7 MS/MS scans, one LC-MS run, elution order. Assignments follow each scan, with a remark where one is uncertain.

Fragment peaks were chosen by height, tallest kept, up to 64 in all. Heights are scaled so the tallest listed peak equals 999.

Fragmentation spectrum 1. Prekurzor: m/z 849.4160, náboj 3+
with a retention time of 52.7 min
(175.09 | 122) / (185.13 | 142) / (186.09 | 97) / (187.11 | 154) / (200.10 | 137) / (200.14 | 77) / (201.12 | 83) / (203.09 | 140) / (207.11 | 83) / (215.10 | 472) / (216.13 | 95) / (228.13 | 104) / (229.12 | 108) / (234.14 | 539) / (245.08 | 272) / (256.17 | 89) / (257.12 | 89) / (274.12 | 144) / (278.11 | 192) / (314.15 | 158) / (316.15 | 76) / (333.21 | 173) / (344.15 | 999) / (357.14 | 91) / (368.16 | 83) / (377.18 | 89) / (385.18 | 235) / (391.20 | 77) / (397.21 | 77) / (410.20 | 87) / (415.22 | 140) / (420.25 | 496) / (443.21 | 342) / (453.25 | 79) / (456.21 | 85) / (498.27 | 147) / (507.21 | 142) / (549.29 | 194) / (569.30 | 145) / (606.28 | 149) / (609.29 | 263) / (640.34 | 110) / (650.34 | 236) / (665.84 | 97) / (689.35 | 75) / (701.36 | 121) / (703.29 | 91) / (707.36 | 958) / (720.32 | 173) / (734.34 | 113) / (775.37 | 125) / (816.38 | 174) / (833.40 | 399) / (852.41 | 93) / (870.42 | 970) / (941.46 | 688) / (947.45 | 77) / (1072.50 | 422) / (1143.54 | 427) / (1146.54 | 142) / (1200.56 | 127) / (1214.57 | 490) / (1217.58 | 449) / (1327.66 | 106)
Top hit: VDEVYNIGGAQAIAAMAYGTESVSK as its M+2 isotope
Probability correct: 99%
Annotation:
ion	m/z
int(AM-CO)	175.09
int(AI)	185.13
int(GGA)	186.09
a(2)	187.11
int(AQ)	200.10
int(NI-CO)	200.14
int(EV-CO)	201.12
int(AM)	203.09
b(2)	215.10
y(2)-H2O	216.13
int(NI)	228.13
int(EV)	229.12
y(2)	234.14
int(DE)	245.08
int(AIA)	256.17
int(GAQ)	257.12
int(AAM)	274.12
int(YN)	278.11
int(GGAQ)	314.15
a(3)	316.15
y(3)	333.21
b(3)	344.15
int(VYN)	377.18
int(YNI)	391.20
a(4)	415.22
y(4)	420.25
b(4)	443.21
int(DEVY)	507.21
y(5)	549.29
b(5)	606.28
y(6)	650.34
y(7)-H2O	689.35
b(6)-NH3	703.29
y(7)	707.36
b(6)	720.32
b(7)-NH3	816.38
b(7)	833.40
y(8)-H2O	852.41
y(8)	870.42
y(9)	941.46
b(9)	947.45
y(10)	1072.50
y(11)	1143.54
b(11)	1146.54
b(12)-NH3	1200.56
y(12)	1214.57
b(12)	1217.58
y(13)	1327.66

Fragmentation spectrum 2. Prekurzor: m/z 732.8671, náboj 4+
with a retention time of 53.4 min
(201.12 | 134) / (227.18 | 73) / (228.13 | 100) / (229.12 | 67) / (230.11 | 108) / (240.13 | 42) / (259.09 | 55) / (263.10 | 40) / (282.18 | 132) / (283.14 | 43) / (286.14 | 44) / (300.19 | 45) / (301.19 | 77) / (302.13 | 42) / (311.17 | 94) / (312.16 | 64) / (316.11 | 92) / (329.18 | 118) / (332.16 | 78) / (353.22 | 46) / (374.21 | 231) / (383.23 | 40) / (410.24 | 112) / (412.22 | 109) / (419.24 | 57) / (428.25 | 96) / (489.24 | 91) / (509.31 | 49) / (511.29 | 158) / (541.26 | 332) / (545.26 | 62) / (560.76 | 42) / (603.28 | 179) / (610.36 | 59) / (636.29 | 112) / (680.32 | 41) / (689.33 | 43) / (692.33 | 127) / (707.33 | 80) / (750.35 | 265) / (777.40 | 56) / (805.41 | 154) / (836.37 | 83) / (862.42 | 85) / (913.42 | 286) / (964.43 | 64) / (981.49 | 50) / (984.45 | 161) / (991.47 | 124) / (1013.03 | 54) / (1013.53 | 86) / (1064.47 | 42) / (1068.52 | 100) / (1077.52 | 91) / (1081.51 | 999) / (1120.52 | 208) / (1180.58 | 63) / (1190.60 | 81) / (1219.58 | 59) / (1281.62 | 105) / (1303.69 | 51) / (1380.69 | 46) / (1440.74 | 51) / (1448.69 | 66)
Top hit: KTAEDFLGEEVTGAVVTVPAYFNDAQR as its M+1 isotope
Probability correct: 99%
Annotation:
ion	m/z
int(VT)	201.12
int(GAV)	228.13
int(EV)	229.12
int(TGA)	230.11
int(EE)	259.09
int(DF)	263.10
int(VVT-H2O)	282.18
int(VVT)	300.19
b(3)	301.19
int(TAE)	302.13
int(AED)	316.11
int(VTGA)	329.18
int(PAY)	332.16
y(3)	374.21
b(4)-H2O	412.22
y(4)	489.24
y(9)^2+	541.26
b(5)	545.26
b(10)^2+	560.76
y(5)	603.28
b(13)-H2O^2+	680.32
b(13)^2+	689.33
b(6)	692.33
y(6)	750.35
b(7)	805.41
b(8)	862.42
y(7)	913.42
y(8)	984.45
b(9)	991.47
y(9)-NH3	1064.47
y(9)	1081.51
b(10)	1120.52
y(10)	1180.58
b(11)	1219.58
y(11)	1281.62
y(12)	1380.69
b(14)	1448.69

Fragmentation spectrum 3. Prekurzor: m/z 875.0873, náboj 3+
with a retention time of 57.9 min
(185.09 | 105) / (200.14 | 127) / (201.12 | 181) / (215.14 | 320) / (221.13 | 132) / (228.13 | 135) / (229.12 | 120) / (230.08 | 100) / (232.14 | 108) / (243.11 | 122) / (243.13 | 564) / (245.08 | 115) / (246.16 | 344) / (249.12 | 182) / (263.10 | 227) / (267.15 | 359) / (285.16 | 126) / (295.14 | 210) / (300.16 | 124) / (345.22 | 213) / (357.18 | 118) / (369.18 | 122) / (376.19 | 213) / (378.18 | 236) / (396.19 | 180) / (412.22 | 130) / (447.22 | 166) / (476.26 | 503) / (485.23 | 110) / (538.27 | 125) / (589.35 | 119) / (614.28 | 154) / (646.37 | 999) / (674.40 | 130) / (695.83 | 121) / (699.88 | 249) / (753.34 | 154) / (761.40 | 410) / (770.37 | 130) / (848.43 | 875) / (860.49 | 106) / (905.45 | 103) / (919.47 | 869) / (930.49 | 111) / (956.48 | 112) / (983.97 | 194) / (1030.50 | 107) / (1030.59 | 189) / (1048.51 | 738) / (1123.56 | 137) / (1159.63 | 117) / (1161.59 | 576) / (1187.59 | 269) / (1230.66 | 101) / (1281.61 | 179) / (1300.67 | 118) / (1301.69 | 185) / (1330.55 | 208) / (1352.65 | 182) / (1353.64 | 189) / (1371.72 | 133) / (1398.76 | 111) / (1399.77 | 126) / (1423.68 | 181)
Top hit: IENQEGVDNFDSILEASDGIMVAR as its M+1 isotope
Probability correct: 99%
Annotation:
ion	m/z
int(SI)	201.12
a(2)	215.14
int(DN)	230.08
int(NQ)	243.11
b(2)	243.13
y(2)	246.16
int(FD)	263.10
y(3)	345.22
b(3)	357.18
y(4)	476.26
b(4)	485.23
y(5)	589.35
b(5)	614.28
y(6)	646.37
b(7)-NH3	753.34
y(7)	761.40
b(7)	770.37
y(8)	848.43
y(9)	919.47
y(10)-H2O	1030.50
y(10)	1048.51
y(11)	1161.59
b(12)-H2O	1330.55

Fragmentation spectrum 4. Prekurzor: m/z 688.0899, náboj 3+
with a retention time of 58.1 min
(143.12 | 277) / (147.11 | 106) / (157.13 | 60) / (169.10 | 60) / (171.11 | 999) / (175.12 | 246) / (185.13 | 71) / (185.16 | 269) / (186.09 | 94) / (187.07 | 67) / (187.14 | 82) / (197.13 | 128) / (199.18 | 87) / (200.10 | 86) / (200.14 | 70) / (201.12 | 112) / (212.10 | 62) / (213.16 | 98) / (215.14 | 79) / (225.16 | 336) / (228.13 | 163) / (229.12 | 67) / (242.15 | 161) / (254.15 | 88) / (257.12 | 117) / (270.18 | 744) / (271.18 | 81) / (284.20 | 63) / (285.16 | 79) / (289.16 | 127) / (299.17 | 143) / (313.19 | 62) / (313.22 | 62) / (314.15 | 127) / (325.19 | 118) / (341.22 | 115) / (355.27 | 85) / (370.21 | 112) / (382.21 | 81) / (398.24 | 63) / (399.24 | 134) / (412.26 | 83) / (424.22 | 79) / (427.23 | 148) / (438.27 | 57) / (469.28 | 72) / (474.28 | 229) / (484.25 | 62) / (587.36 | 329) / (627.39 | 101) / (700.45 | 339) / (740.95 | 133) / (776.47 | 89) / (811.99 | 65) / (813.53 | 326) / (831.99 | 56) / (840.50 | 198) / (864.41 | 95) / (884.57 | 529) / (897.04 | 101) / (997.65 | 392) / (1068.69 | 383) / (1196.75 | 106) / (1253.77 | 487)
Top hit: VAVIGAAGGIGQALALLLK[+57.0215]NR
Probability correct: 90%
Annotation:
ion	m/z
a(2)	143.12
int(AL-CO)	157.13
b(2)	171.11
y(1)	175.12
int(AL)	185.13
int(VI-CO)	185.16
int(GQ)	186.09
int(QA)	200.10
int(VI)	213.16
int(GGI)	228.13
int(IGA)	242.15
int(GQA)	257.12
b(3)	270.18
int(AVI)	284.20
int(GGIG)	285.16
y(2)	289.16
int(IGQ)	299.17
int(QAL)	313.19
int(AVIG)	341.22
int(IGQA)	370.21
y(3)	474.28
y(4)	587.36
y(11)^2+	627.39
y(5)	700.45
y(14)^2+	740.95
y(15)^2+	776.47
y(16)^2+	811.99
y(6)	813.53
y(17)-NH3^2+	831.99
y(17)^2+	840.50
y(7)	884.57
y(18)^2+	897.04
y(8)	997.65
y(9)	1068.69
y(10)	1196.75
y(11)	1253.77

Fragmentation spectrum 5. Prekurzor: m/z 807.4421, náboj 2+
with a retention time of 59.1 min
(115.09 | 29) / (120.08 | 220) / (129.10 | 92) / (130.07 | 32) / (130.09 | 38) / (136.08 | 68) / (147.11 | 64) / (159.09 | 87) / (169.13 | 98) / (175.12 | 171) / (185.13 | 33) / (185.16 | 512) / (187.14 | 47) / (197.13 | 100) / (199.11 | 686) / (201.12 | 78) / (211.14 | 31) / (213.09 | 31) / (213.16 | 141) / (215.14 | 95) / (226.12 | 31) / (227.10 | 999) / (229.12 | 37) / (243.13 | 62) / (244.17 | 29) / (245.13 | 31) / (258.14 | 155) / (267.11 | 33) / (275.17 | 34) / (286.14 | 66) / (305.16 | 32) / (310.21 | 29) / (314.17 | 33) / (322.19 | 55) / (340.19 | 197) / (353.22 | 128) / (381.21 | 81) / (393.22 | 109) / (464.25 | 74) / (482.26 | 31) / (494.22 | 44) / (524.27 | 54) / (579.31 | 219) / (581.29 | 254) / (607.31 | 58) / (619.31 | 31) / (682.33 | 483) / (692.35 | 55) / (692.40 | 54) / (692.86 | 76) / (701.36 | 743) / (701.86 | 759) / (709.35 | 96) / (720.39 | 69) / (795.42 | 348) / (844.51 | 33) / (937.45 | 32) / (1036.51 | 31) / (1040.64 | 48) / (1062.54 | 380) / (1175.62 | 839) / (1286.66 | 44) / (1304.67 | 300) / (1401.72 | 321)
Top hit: VIPELN[-17.0265]GLLTGMAFR
Probability correct: 70%
Annotation:
ion	m/z
imm. F	120.08
y(1)	175.12
a(2)	185.16
int(LT-CO)	187.14
int(LT-H2O)	197.13
int(PE-CO)	199.11
int(IP)	211.14
b(2)	213.16
int(LT)	215.14
int(PE)	227.10
int(EL)	243.13
y(2)-NH3	305.16
b(3)	310.21
y(2)	322.19
int(IPE)	340.19
int(LN[-17.0265]GL)	381.21
y(3)	393.22
int(PELN[-17.0265]G)	494.22
y(4)	524.27
y(11)-H2O^2+	579.31
y(5)	581.29
int(PELN[-17.0265]GL)	607.31
y(6)	682.33
y(13)^2+	701.36
y(13)^2+ iso1	701.86
y(7)	795.42
y(10)	1062.54
y(11)	1175.62
y(12)-H2O	1286.66
y(12)	1304.67
y(13)	1401.72

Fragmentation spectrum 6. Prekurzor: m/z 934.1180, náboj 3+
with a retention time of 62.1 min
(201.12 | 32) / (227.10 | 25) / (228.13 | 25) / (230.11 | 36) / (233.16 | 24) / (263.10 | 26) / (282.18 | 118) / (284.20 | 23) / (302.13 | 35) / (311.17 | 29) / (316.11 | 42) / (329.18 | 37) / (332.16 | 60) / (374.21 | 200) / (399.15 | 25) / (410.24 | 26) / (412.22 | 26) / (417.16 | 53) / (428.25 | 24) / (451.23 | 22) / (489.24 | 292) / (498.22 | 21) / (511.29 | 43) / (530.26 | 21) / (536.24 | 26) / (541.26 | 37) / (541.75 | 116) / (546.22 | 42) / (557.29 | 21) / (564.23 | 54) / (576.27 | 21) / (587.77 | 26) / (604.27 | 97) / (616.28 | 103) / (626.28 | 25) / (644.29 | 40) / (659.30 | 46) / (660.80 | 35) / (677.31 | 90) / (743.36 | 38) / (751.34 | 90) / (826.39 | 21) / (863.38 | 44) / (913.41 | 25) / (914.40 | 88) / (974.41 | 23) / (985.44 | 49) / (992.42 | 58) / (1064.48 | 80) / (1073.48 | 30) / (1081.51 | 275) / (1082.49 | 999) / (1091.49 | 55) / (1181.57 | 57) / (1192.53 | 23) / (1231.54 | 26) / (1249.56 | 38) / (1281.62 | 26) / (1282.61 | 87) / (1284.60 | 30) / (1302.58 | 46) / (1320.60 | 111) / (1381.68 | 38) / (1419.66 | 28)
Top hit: TAEDFLGEEVTGAVVTVPAYFN[+0.9840]DAQR
Probability correct: 99%
Annotation:
ion	m/z
int(VT)	201.12
int(GAV)	228.13
int(TGA)	230.11
int(DF)	263.10
b(3)	302.13
int(AED)	316.11
int(VTGA)	329.18
int(PAY)	332.16
y(3)	374.21
b(4)-H2O	399.15
b(4)	417.16
y(4)	489.24
a(5)	536.24
y(9)^2+	541.75
b(5)-H2O	546.22
b(5)	564.23
y(5)	604.27
b(6)-H2O	659.30
b(6)	677.31
y(6)	751.34
b(8)	863.38
y(7)	914.40
b(9)-H2O	974.41
y(8)	985.44
b(9)	992.42
y(9)-H2O	1064.48
b(10)-H2O	1073.48
y(9)	1082.49
b(10)	1091.49
y(10)	1181.57
b(11)	1192.53
b(12)-H2O	1231.54
b(12)	1249.56
y(11)	1282.61
b(13)-H2O	1302.58
b(13)	1320.60
y(12)	1381.68
b(14)	1419.66

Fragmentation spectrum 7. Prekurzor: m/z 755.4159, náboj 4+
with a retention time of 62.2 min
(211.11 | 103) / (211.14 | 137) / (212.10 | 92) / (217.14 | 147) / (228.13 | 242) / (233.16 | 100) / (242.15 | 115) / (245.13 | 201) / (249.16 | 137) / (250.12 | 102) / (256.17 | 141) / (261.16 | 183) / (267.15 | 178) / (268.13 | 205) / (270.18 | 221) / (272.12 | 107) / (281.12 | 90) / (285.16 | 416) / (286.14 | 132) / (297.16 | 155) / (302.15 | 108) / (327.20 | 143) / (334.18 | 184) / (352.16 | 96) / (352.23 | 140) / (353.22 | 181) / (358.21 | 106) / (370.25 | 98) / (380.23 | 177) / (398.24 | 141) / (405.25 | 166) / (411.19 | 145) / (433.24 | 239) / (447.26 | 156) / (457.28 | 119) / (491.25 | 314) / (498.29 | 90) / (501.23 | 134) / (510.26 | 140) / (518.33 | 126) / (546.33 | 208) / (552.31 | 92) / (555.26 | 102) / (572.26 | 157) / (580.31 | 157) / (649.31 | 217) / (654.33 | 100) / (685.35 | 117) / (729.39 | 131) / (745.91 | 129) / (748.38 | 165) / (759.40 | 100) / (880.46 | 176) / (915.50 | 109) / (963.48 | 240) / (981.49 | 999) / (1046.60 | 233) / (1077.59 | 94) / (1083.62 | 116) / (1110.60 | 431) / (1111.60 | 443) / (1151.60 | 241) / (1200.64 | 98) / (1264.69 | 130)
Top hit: VGLYIPGGSAPLPSTVLMLGIPAQIAGC[+57.0215]HK as its M+1 isotope
Probability correct: 90%
Annotation:
ion	m/z
int(PGG)	212.10
int(IAG)	242.15
y(2)-NH3	267.15
int(PST-H2O)	268.13
b(3)	270.18
int(PST)	286.14
int(PAQ)	297.16
int(MLG)	302.15
int(GLY)	334.18
a(4)	405.25
b(4)	433.24
int(GLYI)	447.26
int(VLML)	457.28
y(9)^2+	491.25
int(PSTVL)	498.29
y(4)	501.23
a(5)	518.33
b(5)	546.33
y(5)	572.26
y(6)	685.35
b(10)	915.50
y(9)	981.49
y(11)	1151.60
y(12)	1264.69

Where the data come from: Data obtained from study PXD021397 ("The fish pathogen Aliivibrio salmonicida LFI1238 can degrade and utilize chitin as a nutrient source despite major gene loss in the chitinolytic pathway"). The material is from Aliivibrio salmonicida LFI1238. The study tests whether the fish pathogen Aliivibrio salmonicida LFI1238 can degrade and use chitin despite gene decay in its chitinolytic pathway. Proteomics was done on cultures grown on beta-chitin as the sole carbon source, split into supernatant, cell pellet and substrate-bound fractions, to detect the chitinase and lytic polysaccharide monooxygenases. Cultures in minimal medium with 1% beta-chitin harvested at mid-exponential phase; supernatant, pellet and chitin-bound fractions; BugBuster lysis, TCA precipitation, short SDS-gel cleanup, in-gel trypsin digestion, C18 ZipTip; label-free LC-MS/MS on Q Exactive. Recorded for this sample: strain: LFI1238; medium: minimal medium with 1% beta-chitin as sole carbon source; time: mid-exponential phase. The sample was digested using trypsin. Spectra were recorded on Q Exactive using HCD fragmentation.